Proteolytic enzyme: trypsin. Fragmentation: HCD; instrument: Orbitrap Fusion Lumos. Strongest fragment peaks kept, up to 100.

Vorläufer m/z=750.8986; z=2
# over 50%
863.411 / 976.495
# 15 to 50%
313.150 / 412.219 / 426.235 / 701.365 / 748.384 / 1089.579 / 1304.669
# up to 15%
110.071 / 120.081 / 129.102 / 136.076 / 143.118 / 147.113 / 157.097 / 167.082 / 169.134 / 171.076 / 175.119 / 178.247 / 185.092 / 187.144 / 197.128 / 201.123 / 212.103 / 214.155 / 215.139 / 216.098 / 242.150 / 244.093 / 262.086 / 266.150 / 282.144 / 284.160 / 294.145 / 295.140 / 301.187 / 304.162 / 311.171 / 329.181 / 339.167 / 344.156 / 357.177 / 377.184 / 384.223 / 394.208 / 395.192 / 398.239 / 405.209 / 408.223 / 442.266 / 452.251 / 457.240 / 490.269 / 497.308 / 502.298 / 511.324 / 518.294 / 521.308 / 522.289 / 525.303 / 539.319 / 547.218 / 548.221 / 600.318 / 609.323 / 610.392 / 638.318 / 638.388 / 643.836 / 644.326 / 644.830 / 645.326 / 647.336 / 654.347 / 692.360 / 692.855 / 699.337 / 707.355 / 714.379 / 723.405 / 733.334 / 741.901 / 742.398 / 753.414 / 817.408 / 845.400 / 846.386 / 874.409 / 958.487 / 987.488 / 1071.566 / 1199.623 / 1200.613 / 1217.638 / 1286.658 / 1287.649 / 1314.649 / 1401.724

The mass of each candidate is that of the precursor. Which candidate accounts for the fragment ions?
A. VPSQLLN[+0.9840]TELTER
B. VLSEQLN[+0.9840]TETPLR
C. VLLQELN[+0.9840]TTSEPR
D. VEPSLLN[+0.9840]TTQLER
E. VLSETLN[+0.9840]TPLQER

A
Matched fragment ions of the b and y series: 20 for A, 4 for B, 4 for C, 4 for D and 5 for E.

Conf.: 99%
Fragment annotation:
- internal PS-CO, 157.097
- internal PS-H2O, 167.082
- a2, 169.134
- y1, 175.119
- internal PS, 185.092
- internal LT-CO, 187.144
- b2, 197.128
- internal QL-CO, 214.155
- internal LT, 215.139
- internal SQ, 216.098
- internal QL, 242.150
- b3-H2O, 266.150
- b3, 284.160
- internal PSQ-H2O, 295.140
- y2, 304.162
- internal SQL-H2O, 311.171
- internal PSQ, 313.150
- internal SQL, 329.181
- a4, 384.223
- b4-H2O, 394.208
- b4-NH3, 395.192
- y3, 405.209
- b4, 412.219
- internal PSQL, 426.235
- internal SQLL, 442.266
- a5, 497.308
- y4, 518.294
- b5, 525.303
- internal PSQLL, 539.319
- y10-H2O 2+, 600.318
- y10 2+, 609.323
- a6, 610.392
- b6, 638.388
- y11-H2O 2+, 643.836
- y11-NH3 2+, 644.326
- y11-NH3 2+ iso1, 644.830
- y11-NH3 2+ iso2, 645.326
- y5, 647.336
- internal PSQLLN[+0.9840], 654.347
- y12-H2O 2+, 692.360
- y12-NH3 2+, 692.855
- y12 2+, 701.365
- y6, 748.384
- b7, 753.414
- y7-H2O, 845.400
- y7-NH3, 846.386
- y7, 863.411
- y8-H2O, 958.487
- y8, 976.495
- y9-H2O, 1071.566
- y9, 1089.579
- y10-H2O, 1199.623
- y10-NH3, 1200.613
- y10, 1217.638
- y11-H2O, 1286.658
- y11-NH3, 1287.649
- y11, 1304.669
- y12, 1401.724